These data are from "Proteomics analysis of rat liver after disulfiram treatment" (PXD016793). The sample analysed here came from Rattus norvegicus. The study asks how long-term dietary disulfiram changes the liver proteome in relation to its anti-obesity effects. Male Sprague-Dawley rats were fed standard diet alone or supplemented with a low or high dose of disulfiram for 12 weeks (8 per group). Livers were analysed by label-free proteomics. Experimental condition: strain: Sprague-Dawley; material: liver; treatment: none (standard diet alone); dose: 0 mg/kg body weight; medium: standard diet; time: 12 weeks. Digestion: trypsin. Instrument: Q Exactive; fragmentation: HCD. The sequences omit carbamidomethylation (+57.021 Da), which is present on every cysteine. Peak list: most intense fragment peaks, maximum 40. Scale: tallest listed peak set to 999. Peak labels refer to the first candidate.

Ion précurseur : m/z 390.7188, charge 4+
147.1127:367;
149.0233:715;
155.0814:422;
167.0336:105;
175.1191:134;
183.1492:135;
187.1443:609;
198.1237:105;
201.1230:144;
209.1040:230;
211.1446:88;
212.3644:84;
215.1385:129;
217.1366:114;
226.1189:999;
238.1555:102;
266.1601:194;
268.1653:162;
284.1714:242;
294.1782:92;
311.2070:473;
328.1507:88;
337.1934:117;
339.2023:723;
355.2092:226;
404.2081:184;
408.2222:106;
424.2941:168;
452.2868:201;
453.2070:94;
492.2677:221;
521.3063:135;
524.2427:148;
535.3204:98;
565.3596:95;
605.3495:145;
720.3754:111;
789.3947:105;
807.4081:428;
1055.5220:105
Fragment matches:
- 147.1127: y1+ +K
- 284.1714: y2+ +H
- 355.2092: y3+ +A
- 492.2677: y4+ +H
- 605.3495: y5+ +L
- 720.3754: y6+ +D
- 807.4081: y7+ +S
- 404.2081: y7++
- 211.1446: b2+ +LP
- 268.1653: b3+ +G
- 339.2023: b4+ +A
- 452.2868: b5+ +L
- 266.1601: y2-H2O+
- 789.3947: y7-H2O+
- 521.3063: b6-H2O+
- 183.1492: a2+
- 311.2070: a4+
- 424.2941: a5+
- 226.1189: int PGA
- 453.2070: int SDLH
Potential peptides: {"LPGALSTLSDLHAHK": 0.99}
Modified residues: none
Formula: C69H114N20O21
Calculated mass: 1558.8467 Da
Intensity explained: 59%
Bond coverage: 11 of 14